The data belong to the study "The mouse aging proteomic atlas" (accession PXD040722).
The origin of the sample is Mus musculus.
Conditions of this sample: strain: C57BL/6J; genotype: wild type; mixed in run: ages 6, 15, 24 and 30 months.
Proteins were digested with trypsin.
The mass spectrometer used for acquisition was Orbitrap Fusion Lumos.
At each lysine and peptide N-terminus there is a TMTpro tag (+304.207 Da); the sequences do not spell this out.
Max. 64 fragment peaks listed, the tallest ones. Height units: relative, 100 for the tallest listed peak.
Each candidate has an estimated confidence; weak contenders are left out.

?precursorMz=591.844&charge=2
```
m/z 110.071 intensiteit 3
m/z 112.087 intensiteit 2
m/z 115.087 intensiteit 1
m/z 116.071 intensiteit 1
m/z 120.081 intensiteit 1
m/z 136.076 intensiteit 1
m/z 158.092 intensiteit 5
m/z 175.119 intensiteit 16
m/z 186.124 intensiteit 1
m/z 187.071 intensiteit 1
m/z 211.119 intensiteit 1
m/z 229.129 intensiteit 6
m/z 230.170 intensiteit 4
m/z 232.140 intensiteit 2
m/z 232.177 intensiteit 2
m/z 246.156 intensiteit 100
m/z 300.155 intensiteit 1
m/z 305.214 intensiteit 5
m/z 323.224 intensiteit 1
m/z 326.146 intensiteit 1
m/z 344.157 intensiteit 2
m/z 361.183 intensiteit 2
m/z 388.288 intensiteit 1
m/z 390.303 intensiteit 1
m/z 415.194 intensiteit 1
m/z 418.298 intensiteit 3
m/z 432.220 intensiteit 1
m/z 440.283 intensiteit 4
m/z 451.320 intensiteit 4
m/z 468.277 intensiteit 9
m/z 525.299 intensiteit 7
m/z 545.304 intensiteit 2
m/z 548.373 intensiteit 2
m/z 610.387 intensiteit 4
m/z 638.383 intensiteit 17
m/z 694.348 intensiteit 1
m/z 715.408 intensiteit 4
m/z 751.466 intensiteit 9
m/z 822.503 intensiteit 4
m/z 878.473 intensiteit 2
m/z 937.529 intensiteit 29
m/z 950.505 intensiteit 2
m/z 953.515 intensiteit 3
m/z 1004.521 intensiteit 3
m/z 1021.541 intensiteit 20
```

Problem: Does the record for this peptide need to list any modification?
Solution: No.

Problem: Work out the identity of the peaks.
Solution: 175.119: y1, 246.156: y2, 361.183: y3, 432.220: y4, 545.304: y5, 715.408: y7, 468.277: b1, 525.299: b2, 638.383: b3, 751.466: b4, 822.503: b5, 937.529: b6, 158.092: y1-NH3, 229.129: y2-NH3, 344.157: y3-NH3, 415.194: y4-NH3, 440.283: a1, 610.387: a3, 187.071: int AD, 300.155: int LAD, 112.087: immonium R-NH3, 136.076: immonium Y, 305.214: intact tag

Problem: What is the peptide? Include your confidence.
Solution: YGILADAR (very high)

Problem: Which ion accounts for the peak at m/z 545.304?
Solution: The identity of the m/z 545.304 peak is y5: the last 5 residues (LADAR), charge 1+.

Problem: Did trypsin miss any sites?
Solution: No site was missed.